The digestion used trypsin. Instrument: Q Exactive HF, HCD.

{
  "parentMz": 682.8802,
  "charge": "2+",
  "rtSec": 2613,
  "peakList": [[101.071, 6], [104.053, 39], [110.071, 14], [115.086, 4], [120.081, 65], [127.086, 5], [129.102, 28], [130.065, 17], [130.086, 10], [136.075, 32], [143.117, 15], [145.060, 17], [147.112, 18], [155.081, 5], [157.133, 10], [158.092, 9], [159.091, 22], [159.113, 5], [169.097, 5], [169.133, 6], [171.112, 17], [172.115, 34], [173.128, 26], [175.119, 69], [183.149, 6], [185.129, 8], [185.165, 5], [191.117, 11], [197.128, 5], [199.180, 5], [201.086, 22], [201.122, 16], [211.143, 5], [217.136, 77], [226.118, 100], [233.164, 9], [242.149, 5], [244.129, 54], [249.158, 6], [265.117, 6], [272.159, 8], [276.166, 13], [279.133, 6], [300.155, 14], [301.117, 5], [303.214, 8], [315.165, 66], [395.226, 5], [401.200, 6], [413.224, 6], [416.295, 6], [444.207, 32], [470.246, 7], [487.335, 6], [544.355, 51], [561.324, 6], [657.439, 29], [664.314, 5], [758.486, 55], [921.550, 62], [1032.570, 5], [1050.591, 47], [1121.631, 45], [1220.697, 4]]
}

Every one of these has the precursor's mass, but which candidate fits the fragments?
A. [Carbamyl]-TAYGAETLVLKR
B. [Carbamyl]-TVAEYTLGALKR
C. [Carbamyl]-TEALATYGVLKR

Candidate B: [Carbamyl]-TVAEYTLGALKR. b and y ion matches: 5 for A, 15 for B and 5 for C.

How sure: 0.90
Peak labels:
  175.119 y1+ +R
  303.214 y2+ +K
  416.295 y3+ +L
  487.335 y4+ +A
  544.355 y5+ +G
  657.439 y6+ +L
  758.486 y7+ +T
  921.550 y8+ +Y
  1050.591 y9+ +E
  1121.631 y10+ +A
  1220.697 y11+ +V
  145.060 b1+ +[Carbamyl]-T
  244.129 b2+ +V
  315.165 b3+ +A
  444.207 b4+ +E
  158.092 y1-NH3+
  226.118 b2-H2O+
  143.117 VA-CO internal
  157.133 AL-CO internal
  171.112 VA internal
  185.129 AL internal
  201.086 AE internal
  242.149 LGA internal
  265.117 YT internal
  272.159 TLG internal
  300.155 VAE internal
  136.075 immonium Y